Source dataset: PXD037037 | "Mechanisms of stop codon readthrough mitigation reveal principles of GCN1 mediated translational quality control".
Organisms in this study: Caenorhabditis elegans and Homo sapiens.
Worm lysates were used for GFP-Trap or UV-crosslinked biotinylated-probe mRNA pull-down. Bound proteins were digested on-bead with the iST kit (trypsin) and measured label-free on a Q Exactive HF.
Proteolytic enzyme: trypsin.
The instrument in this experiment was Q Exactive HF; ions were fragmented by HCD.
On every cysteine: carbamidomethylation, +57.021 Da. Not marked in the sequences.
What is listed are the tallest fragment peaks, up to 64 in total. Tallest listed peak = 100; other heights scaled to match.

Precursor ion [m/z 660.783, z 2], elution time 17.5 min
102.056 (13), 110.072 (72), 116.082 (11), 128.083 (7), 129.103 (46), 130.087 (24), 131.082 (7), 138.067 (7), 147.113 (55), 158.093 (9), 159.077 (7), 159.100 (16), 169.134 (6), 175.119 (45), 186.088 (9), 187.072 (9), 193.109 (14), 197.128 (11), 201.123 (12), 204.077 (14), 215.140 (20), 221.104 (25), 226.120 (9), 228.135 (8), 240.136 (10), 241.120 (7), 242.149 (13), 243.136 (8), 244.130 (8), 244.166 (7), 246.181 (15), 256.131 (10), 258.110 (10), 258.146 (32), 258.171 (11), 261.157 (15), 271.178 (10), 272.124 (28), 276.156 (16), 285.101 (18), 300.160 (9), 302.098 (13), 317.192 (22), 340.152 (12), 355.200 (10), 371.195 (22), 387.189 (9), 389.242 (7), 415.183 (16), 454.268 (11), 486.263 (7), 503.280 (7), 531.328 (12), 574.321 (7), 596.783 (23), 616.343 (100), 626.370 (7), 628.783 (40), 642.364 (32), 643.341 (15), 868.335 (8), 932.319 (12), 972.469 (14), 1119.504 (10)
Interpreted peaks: 147.113 y1, 276.156 y2, 389.242 y3, 503.280 y4, 574.321 y5, 285.101 b2, 932.319 b8, 129.103 y1-H2O, 130.087 y1-NH3, 258.146 y2-H2O, 486.263 y4-NH3, 972.469 y9-CH4SO, 1119.504 y10-CH4SO, 221.104 b2-CH4SO, 628.783 p-CH4SO²⁺, 102.056 imm(E), 110.072 imm(H)
Ranking: {"HM[+15.9949]GEM[+15.9949]EANLEK": 0.99}
Mods: oxidation on M2 and oxidation on M5 | Calculated monoisotopic mass: 1319.5486 Da | From protein: V-type proton ATPase 116 kDa subunit a 3 (vha-6, G5EGP4) | Location: 93-103